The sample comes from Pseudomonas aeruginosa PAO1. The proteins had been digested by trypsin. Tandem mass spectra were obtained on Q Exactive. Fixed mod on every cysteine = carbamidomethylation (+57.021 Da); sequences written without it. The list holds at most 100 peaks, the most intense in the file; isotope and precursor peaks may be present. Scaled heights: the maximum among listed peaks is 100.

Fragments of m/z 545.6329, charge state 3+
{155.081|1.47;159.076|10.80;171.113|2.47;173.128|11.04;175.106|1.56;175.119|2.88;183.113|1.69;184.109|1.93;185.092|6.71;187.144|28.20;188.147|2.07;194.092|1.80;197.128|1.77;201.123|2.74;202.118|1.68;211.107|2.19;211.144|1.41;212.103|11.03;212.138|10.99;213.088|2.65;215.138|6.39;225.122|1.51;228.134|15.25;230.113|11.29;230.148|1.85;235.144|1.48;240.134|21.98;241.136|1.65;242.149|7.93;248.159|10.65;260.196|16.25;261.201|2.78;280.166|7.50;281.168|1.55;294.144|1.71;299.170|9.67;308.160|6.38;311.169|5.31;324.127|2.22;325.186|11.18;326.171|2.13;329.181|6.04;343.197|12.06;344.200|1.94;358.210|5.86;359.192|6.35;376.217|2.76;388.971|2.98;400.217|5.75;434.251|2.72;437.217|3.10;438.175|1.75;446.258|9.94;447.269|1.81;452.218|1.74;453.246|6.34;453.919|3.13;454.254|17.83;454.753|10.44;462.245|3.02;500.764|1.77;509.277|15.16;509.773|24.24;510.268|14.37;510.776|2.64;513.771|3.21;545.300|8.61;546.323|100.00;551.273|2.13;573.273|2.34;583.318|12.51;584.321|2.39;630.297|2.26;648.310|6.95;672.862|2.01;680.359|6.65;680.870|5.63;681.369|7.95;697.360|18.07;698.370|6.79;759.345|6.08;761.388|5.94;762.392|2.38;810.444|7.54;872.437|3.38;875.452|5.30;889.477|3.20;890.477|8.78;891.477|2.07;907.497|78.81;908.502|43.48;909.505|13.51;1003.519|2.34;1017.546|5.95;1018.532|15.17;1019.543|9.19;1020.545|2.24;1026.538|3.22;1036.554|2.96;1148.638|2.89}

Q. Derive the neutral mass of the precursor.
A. Mass (neutral) 1633.877 Da, computed as (m/z − 1.00728) × 3.

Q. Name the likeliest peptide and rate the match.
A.
1) GTVQTIQPLNHGELK - high, 99%

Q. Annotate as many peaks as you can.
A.
159.076 b2
173.128 internal TV-CO
183.113 internal TV-H2O
187.144 internal TI-CO
188.147 internal TI-CO M+1
197.128 internal TI-H2O
201.123 internal TV
202.118 internal QT-CO
211.144 internal PL
212.103 internal QT-H2O
215.138 internal TI
228.134 internal VQ
230.113 internal QT
230.148 a3
240.134 b3-H2O
241.136 b3-H2O M+1
242.149 internal IQ
260.196 y2
261.201 y2 M+1
311.169 internal TVQ-H2O
324.127 internal HGE
325.186 internal PLN
329.181 internal TVQ
343.197 internal QTI
344.200 internal QTI M+1
438.175 internal NHGE
446.258 y4
453.246 internal QPLN
454.254 y8^2+
454.753 y8^2+ M+1
462.245 internal PLNH
509.277 y9-H2O^2+
583.318 y5
584.321 y5 M+1
648.310 internal PLNHGE
697.360 y6
810.444 y7
890.477 y8-NH3
891.477 y8-NH3 M+1
907.497 y8
908.502 y8 M+1
909.505 y8 M+2
1017.546 y9-H2O
1018.532 y9-NH3
1019.543 y9-NH3 M+1
1020.545 y9-NH3 M+2
1148.638 y10

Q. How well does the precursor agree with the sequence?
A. Theoretical m/z 545.6335; mass error -1.2 ppm.

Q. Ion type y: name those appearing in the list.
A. y2, y4, y5, y6, y7, y8 and y10.

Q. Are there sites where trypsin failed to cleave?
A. No missed cleavages.

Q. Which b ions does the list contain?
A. b2.